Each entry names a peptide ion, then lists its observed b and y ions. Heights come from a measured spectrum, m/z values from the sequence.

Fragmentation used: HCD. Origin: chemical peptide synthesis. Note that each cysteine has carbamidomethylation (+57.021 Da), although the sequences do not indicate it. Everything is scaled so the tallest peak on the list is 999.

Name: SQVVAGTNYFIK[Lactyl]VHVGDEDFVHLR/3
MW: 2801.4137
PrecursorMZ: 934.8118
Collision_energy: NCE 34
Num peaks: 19
175.119 209 y1
216.098 999 b2
288.203 72 y2
315.166 432 b3
425.262 47 y3
662.326 69 y11++
671.399 128 y5
786.426 46 y6
811.918 54 y13++
868.460 57 y14++
915.468 87 y7
1087.517 338 y9
1159.582 76 y19++
1186.585 232 y10
1195.100 93 y20++
1323.644 413 y11
1422.712 151 y12
1622.828 168 y13
1735.913 46 y14

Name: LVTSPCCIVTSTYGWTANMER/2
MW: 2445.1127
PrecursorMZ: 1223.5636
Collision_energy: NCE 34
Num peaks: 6
175.119 880 y1
721.330 496 y6
964.431 658 y8
1315.574 690 y11
1416.621 999 y12
1515.690 837 y13

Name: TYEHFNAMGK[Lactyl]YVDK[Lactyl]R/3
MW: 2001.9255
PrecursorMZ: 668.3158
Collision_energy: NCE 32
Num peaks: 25
175.119 999 y1
265.118 391 b2
295.169 59 y4++
375.235 641 y2
396.669 12 b6++
432.188 70 b7++
476.759 23 y6++
490.262 589 y3
497.708 33 b8++
505.269 41 y7++
526.219 26 b9++
531.220 61 b4
589.330 713 y4
678.288 111 b5
707.808 15 b11++
752.394 940 y5
792.331 73 b6
863.368 403 b7
952.510 211 y6
994.409 84 b8
1009.531 425 y7
1051.430 204 b9
1140.572 4 y8
1211.609 8 y9
1251.546 128 b10

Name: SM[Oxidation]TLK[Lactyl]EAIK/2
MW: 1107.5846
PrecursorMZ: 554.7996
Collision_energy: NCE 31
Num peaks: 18
147.113 561 y1
235.075 759 b2
260.197 160 y2
331.234 201 y3
336.122 192 b3
387.242 28 y6++
437.766 14 y7++
449.206 44 b4
460.277 250 y4
511.284 60 y8++
649.323 8 b5
660.393 539 y5
773.477 393 y6
778.365 16 b6
849.402 6 b7
874.524 999 y7
962.486 12 b8
1021.560 8 y8

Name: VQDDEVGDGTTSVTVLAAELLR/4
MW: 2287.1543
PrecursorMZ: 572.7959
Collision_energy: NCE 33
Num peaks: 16
175.119 352 y1
228.134 405 b2
288.203 161 y2
343.161 135 b3
401.287 210 y3
458.188 125 b4
530.330 426 y4
587.231 437 b5
601.367 676 y5
672.404 999 y6
686.299 107 b6
785.488 670 y7
884.556 188 y8
985.604 335 y9
1084.672 67 y10
1171.704 86 y11

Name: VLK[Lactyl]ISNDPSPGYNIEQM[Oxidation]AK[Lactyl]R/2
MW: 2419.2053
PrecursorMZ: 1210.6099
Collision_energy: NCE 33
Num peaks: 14
175.119 247 y1
413.276 999 b3
446.272 68 y3
526.360 79 b4
593.308 72 y4
697.840 141 y11++
721.366 127 y5
789.883 69 y13++
842.462 151 b7
850.409 173 y6
1077.536 100 y8
1297.620 78 y10
1394.673 258 y11
1578.758 381 y13

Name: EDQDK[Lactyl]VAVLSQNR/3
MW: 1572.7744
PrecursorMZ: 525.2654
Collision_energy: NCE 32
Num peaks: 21
175.119 257 y1
209.114 10 y3++
245.077 117 b2
252.630 23 y4++
289.162 67 y2
309.172 59 y5++
344.643 28 b5++
358.706 5 y6++
394.177 15 b6++
417.220 197 y3
429.696 62 b7++
504.252 999 y4
535.772 3 b9++
617.337 966 y5
688.278 172 b5
716.405 427 y6
787.347 180 b6
787.442 253 y7
858.384 238 b7
886.510 10 y8
957.452 22 b8

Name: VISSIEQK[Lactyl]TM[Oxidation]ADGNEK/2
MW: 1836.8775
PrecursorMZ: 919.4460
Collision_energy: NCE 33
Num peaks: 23
147.113 161 y1
213.160 999 b2
276.155 136 y2
300.192 279 b3
387.224 277 b4
390.198 86 y3
447.220 937 y4
500.308 68 b5
562.247 454 y5
629.350 58 b6
633.284 628 y6
726.338 20 y12++
757.409 49 b7
780.319 359 y7
881.367 891 y8
957.525 23 b8
1081.483 483 y9
1209.542 294 y10
1338.584 570 y11
1451.668 127 y12
1538.700 63 y13
1562.737 233 b14
1625.732 195 y14

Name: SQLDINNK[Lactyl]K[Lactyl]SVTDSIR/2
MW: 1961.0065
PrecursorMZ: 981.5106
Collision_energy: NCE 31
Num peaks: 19
175.119 403 y1
216.098 999 b2
288.203 91 y2
329.182 216 b3
375.235 384 y3
444.209 562 b4
490.262 202 y4
557.293 60 b5
591.310 372 y5
671.336 82 b6
686.359 14 b11++
690.378 49 y6
759.910 16 y12++
777.410 700 y7
977.526 493 y8
985.495 42 b8
1177.642 349 y9
1291.685 129 y10
1405.728 101 y11

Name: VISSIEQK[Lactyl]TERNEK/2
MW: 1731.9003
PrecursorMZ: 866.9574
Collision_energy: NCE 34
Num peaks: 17
147.113 146 y1
213.160 560 b2
276.155 183 y2
300.192 150 b3
387.224 150 b4
546.299 272 y4
675.342 221 y5
717.365 165 y11++
760.881 518 y12++
776.390 437 y6
817.423 131 y13++
976.506 465 y7
1104.564 539 y8
1233.607 999 y9
1346.691 263 y10
1433.723 334 y11
1520.755 937 y12

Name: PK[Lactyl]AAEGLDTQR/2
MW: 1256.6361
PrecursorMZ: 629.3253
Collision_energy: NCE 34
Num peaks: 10
175.119 582 y1
298.176 395 b2
369.213 186 b3
404.225 470 y3
519.252 122 y4
689.358 445 y6
818.400 217 y7
889.437 386 y8
960.474 999 y9
1160.591 237 y10

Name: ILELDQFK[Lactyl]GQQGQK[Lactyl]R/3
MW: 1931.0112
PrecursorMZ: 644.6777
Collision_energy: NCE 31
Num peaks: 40
175.119 383 y1
227.175 671 b2
252.150 33 y3++
280.661 17 y4++
344.690 48 y5++
356.218 336 b3
375.235 219 y2
408.720 14 y6++
437.230 46 y7++
469.302 73 b4
503.294 173 y3
530.290 38 b8++
537.289 88 y8++
558.800 9 b9++
560.315 896 y4
584.329 81 b5
610.823 25 y9++
622.830 10 b10++
674.852 5 y10++
686.859 2 b11++
688.374 624 y5
712.388 91 b6
732.365 9 y11++
779.399 10 b13++
816.432 200 y6
853.429 8 y13++
859.456 165 b7
873.454 999 y7
879.457 21 b14++
909.971 3 y14++
1059.572 44 b8
1073.570 179 y8
1116.594 8 b9
1220.638 91 y9
1244.652 5 b10
1348.697 1 y10
1372.711 4 b11
1463.724 24 y11
1557.791 3 b13
1576.808 1 y12

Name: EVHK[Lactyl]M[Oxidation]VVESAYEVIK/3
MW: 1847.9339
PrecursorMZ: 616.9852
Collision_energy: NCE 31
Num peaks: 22
147.113 456 y1
229.118 248 b2
260.197 196 y2
326.189 49 y5++
357.168 623 b5++
359.265 310 y3
361.708 11 y6++
366.177 66 b3
406.702 273 b6++
469.745 12 y8++
488.308 350 y4
566.293 177 b4
651.371 521 y5
713.329 539 b5
722.408 290 y6
795.379 94 b13++
809.440 672 y7
812.397 999 b6
911.466 135 b7
938.483 779 y8
1037.551 69 y9
1040.508 12 b8

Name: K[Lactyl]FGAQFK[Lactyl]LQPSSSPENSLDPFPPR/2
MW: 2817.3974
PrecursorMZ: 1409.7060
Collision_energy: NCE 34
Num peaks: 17
175.119 110 y1
348.192 167 b2
369.224 99 y3
405.213 122 b3
476.250 145 b4
604.309 107 b5
613.346 999 y5
751.377 71 b6
951.493 38 b7
1042.532 44 y9
1192.636 31 b9
1268.627 74 y11
1355.659 46 y12
1442.691 31 y13
1626.776 506 y15
1754.834 48 y16
1867.918 78 y17